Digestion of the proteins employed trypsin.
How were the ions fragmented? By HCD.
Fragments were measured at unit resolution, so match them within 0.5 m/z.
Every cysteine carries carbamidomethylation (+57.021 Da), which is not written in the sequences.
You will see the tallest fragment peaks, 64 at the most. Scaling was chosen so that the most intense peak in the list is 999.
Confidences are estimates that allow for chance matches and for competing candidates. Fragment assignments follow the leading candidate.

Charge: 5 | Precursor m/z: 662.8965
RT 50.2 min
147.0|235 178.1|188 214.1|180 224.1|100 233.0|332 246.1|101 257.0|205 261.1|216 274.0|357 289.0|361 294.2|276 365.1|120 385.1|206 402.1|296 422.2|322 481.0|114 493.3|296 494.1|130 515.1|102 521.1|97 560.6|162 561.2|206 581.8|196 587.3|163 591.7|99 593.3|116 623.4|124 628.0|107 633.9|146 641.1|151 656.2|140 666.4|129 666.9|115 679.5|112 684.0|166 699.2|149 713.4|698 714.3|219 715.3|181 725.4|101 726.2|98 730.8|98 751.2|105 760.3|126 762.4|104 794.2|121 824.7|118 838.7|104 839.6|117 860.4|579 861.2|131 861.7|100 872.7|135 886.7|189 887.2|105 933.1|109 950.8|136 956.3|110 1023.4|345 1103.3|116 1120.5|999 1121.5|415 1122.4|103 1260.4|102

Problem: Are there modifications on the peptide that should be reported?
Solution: No modification to report.

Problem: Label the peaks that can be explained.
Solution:
m/z 147.0: y1 +K
m/z 294.2: y2 +F
m/z 365.1: y3 +A
m/z 422.2: y4 +G
m/z 493.3: y5 +A
m/z 656.2: y6 +Y
m/z 713.4: y7 +G
m/z 860.4: y8 +F
m/z 1023.4: y9 +Y
m/z 1120.5: y10 +P
m/z 274.0: b2 +LC
m/z 402.1: b3 +Q
m/z 515.1: b4 +L
m/z 666.9: b12 2+
m/z 385.1: b3-NH3
m/z 246.1: a2
m/z 794.2: y14 2+ or y21 3+
m/z 494.1: y5 iso1
m/z 714.3: y7 iso1
m/z 1121.5: y10 iso1

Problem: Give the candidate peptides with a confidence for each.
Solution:
- LCQLCAGKGTDKCACSNHEPYFGYAGAFK (prob. 0.99)

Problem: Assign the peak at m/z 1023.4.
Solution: Ion y9 is the peak at m/z 1023.4: the last 9 residues (YFGYAGAFK), charge 1+.

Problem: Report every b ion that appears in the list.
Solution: b2, b3, b4 and b12.

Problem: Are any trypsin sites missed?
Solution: Cleavage did not occur after K8 and K12; the total is 2.